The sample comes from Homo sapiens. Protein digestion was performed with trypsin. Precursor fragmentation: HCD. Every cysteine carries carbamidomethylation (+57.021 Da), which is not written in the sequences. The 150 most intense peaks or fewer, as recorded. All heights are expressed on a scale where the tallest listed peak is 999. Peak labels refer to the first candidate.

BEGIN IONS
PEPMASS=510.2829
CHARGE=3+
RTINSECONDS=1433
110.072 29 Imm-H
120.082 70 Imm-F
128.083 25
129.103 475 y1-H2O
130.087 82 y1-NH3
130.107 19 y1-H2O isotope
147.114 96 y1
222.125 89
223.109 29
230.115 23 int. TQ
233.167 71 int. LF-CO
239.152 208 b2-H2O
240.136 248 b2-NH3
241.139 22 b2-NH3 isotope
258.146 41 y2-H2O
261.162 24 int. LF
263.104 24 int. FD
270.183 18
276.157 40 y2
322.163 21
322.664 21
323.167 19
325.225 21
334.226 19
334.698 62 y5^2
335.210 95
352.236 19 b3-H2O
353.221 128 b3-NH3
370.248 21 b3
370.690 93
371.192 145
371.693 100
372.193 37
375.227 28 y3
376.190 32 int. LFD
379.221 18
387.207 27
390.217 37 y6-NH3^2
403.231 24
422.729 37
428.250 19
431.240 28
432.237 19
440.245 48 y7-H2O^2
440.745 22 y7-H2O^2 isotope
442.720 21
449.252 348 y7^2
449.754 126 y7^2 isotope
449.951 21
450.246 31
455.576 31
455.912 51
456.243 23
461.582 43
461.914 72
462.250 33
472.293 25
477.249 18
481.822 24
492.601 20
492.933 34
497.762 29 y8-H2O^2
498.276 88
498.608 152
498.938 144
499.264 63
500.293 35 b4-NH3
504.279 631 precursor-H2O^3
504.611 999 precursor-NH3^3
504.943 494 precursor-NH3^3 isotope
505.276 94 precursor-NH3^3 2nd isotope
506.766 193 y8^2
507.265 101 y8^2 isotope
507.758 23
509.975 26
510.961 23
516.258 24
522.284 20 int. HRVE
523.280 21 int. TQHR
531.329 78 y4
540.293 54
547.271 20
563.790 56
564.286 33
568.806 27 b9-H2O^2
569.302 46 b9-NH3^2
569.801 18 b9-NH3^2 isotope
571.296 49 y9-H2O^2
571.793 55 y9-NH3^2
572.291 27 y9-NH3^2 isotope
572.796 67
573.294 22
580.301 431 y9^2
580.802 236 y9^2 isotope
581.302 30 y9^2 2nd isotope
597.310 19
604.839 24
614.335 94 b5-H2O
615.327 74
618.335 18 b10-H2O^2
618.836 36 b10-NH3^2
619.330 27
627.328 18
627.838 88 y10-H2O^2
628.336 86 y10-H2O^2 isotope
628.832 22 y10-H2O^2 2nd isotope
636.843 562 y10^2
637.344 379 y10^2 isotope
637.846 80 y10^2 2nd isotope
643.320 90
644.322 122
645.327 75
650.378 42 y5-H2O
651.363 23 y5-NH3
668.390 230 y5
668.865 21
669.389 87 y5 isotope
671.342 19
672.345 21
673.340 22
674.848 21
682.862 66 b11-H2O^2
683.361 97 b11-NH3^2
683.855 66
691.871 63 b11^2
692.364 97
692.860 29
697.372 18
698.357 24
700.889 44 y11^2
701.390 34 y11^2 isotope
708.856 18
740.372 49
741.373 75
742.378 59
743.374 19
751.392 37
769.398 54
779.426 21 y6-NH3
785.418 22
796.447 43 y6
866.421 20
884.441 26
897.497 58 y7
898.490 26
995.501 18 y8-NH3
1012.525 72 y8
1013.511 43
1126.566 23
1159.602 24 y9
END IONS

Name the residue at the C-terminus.
Lysine, K.

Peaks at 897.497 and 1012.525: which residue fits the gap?
The residue matching the gap of 115.028 is aspartate (D), residue mass 115.027.

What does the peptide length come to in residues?
12 amino acid residues.

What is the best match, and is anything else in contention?
QKLFDTQHRVEK
Reliability: secure, 99%
Alternative assignments: none in contention